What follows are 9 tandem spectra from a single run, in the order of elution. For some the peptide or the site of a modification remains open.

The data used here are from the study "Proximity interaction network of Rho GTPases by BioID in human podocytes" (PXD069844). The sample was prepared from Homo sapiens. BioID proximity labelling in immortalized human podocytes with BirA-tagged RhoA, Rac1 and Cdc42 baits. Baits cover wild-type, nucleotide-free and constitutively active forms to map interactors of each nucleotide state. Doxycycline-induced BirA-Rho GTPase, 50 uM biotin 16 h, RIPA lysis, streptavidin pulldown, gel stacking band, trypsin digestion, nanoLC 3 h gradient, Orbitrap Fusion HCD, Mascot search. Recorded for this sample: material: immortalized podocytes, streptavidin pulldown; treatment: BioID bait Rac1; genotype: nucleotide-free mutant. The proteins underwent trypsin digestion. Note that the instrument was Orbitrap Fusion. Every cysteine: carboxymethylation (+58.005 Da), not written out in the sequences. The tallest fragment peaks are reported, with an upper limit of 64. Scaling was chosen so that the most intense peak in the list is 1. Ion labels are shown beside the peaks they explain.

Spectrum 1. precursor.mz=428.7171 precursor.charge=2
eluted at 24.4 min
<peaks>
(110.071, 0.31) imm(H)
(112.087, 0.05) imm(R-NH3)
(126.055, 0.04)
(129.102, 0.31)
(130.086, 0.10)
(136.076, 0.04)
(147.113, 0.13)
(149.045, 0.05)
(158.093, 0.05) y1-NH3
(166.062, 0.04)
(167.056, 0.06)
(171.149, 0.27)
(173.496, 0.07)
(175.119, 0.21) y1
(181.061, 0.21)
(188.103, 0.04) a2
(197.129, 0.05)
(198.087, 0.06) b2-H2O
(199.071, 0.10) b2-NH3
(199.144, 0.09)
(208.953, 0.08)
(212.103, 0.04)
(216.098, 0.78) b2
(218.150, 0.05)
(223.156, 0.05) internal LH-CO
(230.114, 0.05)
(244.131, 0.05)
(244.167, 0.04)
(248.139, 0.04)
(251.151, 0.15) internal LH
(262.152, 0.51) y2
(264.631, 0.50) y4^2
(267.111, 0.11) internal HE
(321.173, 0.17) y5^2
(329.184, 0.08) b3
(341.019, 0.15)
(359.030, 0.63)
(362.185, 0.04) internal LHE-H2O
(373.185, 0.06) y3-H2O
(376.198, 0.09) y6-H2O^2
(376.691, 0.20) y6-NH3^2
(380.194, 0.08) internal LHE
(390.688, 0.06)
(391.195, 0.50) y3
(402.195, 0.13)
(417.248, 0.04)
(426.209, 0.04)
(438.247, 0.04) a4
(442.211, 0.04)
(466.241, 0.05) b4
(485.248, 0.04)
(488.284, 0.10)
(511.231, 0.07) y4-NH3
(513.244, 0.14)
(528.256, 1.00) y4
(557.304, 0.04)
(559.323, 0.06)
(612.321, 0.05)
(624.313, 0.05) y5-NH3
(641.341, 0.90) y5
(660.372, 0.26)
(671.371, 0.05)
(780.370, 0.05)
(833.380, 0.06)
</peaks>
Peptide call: SQLHESR
How sure: 98%
Error: -0.3 ppm

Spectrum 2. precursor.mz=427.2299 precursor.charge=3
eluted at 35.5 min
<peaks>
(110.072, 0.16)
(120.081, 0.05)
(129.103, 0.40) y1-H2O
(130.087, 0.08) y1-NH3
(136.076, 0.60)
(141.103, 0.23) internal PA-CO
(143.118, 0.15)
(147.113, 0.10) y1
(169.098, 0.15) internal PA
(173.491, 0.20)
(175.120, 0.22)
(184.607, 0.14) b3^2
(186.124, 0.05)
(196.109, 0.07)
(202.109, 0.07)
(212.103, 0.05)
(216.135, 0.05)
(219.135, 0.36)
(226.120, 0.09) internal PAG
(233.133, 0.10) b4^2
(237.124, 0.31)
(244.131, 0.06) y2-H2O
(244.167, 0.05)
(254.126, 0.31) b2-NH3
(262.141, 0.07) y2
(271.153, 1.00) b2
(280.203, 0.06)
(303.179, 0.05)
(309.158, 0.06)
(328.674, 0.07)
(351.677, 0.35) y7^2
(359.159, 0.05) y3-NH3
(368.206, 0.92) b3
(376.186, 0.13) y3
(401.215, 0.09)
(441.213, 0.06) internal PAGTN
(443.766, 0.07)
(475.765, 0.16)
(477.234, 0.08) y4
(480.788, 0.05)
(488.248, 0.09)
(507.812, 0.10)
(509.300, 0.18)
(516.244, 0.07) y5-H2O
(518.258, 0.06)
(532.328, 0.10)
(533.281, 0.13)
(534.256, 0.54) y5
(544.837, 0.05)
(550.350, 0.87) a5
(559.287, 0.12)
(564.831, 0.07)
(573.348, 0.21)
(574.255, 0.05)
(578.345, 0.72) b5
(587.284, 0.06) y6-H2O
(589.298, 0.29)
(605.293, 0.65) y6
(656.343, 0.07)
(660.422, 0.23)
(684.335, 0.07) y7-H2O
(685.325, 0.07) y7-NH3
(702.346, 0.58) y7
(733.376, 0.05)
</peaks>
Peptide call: NRPPLPAGTNS(+27.99)K
How sure: 90%
Error: -0.1 ppm

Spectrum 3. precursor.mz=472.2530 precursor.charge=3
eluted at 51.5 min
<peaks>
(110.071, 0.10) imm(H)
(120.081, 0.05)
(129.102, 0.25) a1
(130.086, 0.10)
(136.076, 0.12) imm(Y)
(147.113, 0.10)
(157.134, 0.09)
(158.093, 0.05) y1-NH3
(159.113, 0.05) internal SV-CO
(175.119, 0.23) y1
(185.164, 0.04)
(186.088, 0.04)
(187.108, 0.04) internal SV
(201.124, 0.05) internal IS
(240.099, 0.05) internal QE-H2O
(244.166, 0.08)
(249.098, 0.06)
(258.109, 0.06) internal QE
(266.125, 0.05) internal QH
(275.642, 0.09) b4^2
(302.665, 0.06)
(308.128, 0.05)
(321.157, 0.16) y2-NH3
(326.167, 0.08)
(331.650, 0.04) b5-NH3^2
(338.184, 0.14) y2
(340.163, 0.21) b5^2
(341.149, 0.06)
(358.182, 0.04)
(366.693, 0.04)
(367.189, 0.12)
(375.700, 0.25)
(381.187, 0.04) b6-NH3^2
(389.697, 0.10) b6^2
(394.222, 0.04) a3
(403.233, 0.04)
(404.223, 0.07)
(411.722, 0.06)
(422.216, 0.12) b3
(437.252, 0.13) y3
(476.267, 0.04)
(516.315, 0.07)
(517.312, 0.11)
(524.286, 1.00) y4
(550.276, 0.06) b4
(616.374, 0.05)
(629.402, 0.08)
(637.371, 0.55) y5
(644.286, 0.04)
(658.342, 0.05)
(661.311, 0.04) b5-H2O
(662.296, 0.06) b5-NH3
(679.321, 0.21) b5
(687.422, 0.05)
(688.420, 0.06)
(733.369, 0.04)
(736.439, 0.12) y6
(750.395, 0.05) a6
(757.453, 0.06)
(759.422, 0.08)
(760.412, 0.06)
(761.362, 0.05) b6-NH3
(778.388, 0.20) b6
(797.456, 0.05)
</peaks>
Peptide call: (+27.99)-KQHQEVISVYR
How sure: 55%
Other contenders: K(+27.99)QHQEVISVYR, 20%

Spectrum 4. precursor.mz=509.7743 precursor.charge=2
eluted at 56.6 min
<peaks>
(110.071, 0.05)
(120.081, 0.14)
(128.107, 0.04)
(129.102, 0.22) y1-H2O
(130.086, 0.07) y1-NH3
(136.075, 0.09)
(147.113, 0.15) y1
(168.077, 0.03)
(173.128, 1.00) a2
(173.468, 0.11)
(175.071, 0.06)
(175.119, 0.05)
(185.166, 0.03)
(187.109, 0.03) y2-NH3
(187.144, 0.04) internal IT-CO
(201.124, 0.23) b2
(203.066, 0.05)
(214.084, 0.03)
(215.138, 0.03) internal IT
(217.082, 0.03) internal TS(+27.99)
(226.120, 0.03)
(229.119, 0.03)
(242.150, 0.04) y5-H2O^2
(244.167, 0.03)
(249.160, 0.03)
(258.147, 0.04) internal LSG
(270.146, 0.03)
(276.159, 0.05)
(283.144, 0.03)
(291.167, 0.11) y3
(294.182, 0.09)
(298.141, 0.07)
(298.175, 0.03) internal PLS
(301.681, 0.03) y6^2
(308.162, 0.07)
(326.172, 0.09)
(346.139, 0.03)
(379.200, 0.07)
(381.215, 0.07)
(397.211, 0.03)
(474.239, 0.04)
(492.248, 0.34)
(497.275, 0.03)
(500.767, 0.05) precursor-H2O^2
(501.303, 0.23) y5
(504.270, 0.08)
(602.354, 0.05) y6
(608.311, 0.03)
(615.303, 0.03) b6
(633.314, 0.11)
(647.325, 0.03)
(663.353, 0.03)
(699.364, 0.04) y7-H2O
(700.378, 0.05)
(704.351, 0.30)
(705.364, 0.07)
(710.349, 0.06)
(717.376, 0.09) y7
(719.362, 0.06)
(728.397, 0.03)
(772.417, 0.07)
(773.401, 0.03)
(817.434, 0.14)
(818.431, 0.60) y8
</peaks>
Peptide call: SITS(+27.99)TPLSGK
How sure: 90%
Error: -0.2 ppm

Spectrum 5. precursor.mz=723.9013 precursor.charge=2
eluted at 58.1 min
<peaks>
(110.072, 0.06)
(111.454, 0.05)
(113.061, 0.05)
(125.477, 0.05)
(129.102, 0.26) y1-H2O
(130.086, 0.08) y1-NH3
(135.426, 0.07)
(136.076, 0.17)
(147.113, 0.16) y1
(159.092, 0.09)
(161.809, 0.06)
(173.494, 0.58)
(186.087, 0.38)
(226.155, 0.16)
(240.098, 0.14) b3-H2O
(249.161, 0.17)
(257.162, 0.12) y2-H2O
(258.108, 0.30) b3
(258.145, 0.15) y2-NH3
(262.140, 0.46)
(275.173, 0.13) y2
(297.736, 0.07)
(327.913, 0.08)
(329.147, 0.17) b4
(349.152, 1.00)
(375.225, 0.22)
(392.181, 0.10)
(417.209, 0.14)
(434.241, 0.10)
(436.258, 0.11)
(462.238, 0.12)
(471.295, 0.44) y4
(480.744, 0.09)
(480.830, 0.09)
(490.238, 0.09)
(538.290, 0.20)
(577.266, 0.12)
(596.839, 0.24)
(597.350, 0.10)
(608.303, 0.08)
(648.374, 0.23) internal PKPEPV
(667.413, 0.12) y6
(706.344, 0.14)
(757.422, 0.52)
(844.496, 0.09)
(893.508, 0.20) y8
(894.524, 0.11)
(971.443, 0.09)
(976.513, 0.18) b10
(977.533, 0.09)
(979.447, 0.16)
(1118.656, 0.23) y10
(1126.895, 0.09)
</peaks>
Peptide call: (+27.99)-ASAAPKPEPVPVQK
How sure: 50%
Other contenders: AS(+27.99)AAPKPEPVPVQK, 30%

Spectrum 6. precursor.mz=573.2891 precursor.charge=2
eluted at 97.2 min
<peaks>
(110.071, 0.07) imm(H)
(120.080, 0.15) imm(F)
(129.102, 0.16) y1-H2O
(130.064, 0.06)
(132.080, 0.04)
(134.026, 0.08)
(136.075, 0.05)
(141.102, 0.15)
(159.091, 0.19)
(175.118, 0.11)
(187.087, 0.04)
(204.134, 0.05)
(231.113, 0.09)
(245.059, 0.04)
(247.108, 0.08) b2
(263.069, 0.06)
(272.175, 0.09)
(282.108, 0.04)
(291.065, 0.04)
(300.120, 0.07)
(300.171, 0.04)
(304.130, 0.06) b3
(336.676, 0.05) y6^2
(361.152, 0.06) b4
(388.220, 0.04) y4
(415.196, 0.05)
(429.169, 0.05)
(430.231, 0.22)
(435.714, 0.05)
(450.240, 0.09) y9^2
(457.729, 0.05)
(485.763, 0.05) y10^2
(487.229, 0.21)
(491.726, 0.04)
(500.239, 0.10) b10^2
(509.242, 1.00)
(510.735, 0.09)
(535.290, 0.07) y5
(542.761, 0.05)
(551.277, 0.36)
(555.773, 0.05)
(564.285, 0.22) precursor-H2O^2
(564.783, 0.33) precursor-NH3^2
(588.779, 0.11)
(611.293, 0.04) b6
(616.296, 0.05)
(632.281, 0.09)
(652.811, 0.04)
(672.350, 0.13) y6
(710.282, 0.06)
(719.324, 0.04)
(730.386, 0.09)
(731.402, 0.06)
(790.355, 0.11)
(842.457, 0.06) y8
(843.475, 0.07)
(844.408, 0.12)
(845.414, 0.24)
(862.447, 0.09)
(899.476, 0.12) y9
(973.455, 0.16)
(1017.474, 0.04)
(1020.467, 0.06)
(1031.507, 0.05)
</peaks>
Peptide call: (+27.99)-FAGGLHFSGPK
How sure: 80%

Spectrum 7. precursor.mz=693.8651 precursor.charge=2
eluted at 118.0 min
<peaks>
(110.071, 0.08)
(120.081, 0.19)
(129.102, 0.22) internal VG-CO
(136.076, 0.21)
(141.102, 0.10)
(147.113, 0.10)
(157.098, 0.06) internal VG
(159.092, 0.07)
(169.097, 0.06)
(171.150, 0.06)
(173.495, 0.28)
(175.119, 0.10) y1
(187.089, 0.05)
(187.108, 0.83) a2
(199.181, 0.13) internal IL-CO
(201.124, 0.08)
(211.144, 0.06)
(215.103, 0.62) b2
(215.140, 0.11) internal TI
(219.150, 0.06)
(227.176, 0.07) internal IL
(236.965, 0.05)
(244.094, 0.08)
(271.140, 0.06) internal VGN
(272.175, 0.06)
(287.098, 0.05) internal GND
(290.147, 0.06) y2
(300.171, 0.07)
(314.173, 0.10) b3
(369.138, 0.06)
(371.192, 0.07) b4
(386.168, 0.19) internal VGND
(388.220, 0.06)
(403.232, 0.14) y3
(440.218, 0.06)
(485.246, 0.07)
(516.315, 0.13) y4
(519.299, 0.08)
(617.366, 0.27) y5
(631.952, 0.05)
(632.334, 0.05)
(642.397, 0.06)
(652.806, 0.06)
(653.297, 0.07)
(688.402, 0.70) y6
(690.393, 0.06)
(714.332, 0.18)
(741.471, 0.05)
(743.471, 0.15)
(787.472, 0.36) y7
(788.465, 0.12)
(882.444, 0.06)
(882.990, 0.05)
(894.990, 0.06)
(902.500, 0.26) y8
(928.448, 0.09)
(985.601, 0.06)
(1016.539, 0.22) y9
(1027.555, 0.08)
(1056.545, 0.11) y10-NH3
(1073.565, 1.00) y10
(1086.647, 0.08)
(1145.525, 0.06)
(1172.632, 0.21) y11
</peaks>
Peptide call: DVVGNDVATILS(+27.99)R
How sure: 90%
Error: +0.4 ppm

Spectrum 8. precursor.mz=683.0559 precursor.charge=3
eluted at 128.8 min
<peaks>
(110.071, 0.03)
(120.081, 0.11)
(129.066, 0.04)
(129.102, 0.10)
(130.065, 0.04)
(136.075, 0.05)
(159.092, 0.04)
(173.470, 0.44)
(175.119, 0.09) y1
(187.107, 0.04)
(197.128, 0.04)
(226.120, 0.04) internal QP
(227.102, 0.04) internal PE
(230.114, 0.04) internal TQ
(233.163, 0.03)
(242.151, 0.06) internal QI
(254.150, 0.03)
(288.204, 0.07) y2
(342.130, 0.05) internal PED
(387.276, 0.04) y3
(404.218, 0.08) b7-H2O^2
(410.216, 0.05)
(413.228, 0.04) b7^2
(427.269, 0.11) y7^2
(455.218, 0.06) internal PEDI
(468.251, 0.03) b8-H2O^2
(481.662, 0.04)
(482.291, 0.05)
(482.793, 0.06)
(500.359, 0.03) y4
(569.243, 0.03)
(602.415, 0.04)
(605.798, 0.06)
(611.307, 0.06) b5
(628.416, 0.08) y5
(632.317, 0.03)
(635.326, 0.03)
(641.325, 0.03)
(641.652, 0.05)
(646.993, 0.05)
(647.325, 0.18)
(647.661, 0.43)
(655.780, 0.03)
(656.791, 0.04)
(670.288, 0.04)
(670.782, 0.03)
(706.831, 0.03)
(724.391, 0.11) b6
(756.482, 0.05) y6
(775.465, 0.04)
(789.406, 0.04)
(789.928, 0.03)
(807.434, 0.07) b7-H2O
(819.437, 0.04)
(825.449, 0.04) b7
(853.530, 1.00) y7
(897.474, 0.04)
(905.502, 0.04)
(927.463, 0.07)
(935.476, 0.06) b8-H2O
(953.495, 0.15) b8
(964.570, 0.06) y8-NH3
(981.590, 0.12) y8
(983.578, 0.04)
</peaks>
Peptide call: (+27.99)-LKPEDITQIQPQQLVLR
How sure: 85%
Error: -0.7 ppm

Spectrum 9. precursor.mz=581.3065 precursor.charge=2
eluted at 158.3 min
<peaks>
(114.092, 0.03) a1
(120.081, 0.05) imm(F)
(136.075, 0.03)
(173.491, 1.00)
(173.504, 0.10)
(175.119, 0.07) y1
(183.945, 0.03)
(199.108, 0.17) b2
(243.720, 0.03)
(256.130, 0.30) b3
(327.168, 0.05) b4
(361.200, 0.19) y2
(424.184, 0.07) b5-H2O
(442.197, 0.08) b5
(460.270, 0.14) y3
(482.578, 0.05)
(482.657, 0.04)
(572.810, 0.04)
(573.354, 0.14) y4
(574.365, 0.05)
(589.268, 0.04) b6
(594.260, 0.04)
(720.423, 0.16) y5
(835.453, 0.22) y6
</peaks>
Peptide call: (+27.99)-IGGADFLVWR
How sure: 85%
Error: +0.5 ppm